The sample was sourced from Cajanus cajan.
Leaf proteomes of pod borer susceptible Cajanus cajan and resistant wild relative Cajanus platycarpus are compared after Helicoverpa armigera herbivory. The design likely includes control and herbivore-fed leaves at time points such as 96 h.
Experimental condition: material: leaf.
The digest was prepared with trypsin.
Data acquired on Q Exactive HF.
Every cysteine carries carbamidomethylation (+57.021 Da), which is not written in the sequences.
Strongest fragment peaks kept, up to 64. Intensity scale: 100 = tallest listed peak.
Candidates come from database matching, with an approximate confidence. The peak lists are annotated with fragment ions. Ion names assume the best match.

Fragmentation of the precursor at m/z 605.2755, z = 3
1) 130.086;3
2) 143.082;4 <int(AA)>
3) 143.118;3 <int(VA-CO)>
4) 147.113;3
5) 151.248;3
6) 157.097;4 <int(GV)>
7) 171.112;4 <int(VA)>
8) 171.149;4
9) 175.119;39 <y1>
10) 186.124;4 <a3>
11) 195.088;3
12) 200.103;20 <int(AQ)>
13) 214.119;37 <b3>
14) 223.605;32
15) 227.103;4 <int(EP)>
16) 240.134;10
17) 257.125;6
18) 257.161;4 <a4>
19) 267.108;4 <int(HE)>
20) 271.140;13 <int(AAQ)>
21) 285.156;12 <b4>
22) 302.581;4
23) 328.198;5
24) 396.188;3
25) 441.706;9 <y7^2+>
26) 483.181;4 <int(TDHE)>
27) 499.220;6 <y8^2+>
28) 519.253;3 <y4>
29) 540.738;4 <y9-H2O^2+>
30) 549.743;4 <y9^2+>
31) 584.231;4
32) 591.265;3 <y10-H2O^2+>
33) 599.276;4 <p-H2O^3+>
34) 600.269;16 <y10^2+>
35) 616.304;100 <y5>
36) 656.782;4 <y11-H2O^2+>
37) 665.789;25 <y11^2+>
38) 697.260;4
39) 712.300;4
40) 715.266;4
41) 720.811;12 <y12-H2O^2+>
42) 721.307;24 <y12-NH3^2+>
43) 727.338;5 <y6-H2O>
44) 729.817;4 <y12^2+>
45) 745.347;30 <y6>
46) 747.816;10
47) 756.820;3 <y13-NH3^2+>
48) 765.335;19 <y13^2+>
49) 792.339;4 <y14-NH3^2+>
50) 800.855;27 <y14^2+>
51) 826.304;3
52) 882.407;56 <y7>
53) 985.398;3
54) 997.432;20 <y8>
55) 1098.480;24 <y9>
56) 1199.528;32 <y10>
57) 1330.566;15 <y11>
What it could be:
  GGVAAQMTTDHEPNTER: very strong
Mods: none; Elemental formula: C72H116N24O29S; Monoisotopic mass: 1812.8061 Da; Precursor error: -0.8 ppm; Explained intensity: 85%; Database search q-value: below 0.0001; Protein match: protein-serine/threonine phosphatase (KK1_023577, A0A151T256); Location: 154-170; Protein's organism: Cajanus cajan; Order not fixed by the main ion series: G1-V3, N14-E16